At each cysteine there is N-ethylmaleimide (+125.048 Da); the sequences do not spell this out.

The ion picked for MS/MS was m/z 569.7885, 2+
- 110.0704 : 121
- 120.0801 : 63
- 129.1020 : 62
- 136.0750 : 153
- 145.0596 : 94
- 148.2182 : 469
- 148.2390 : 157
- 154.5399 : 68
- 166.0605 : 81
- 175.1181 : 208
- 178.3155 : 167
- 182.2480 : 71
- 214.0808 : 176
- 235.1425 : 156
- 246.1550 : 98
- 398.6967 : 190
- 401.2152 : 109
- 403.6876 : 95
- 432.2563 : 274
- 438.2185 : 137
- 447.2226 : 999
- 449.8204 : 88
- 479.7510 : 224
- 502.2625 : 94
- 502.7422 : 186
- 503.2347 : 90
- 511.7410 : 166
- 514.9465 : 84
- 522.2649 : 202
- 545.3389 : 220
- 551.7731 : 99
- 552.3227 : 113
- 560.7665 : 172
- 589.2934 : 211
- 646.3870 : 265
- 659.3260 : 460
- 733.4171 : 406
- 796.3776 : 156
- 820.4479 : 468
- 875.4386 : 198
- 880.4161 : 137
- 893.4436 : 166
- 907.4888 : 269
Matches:
1) GSSSSSTLSVAR (confident)
Calculated monoisotopic mass: 1137.5626 Da
Intensity explained: 29%
Bond coverage: 9 of 11
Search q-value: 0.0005
Neutral mass: 1137.562 Da
Residues the ladder does not order: G1-S2, S9-V10
Fragment annotation:
175.1181 → y1
246.1550 → y2
432.2563 → y4
545.3389 → y5
646.3870 → y6
733.4171 → y7
820.4479 → y8
907.4888 → y9
145.0596 → b2
214.0808 → b3-H2O

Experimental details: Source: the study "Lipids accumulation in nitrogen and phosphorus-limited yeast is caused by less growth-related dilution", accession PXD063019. The study's record names Yarrowia lipolytica and Rhodotorula toruloides. Experimental condition: strain: IFO0880; material: cells; method: label-free data-dependent acquisition, Orbitrap Fusion Lumos. Protein cleavage by trypsin. Ions fragmented via HCD.